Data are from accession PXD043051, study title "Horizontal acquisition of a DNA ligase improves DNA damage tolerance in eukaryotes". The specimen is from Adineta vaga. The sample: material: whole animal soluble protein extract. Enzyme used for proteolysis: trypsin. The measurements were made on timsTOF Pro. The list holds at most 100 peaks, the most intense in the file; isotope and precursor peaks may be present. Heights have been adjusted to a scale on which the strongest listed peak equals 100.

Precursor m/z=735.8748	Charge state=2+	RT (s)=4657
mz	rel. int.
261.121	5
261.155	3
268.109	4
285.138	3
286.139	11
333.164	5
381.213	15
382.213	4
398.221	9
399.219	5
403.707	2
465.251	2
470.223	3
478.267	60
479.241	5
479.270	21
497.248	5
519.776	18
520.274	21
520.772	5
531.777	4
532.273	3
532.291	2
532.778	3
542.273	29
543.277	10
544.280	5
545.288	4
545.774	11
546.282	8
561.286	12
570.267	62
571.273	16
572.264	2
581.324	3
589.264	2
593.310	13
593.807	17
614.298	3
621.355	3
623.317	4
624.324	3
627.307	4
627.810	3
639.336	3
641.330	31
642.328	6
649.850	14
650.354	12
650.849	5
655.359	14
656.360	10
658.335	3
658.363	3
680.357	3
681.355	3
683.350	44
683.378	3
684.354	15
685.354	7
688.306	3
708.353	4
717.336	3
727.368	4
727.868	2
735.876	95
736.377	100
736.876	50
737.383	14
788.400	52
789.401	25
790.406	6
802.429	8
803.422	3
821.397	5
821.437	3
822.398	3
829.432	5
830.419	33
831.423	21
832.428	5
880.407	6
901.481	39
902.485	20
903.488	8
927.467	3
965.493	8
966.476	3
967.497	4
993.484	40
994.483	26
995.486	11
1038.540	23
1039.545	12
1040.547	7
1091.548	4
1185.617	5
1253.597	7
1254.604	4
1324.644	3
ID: no confident match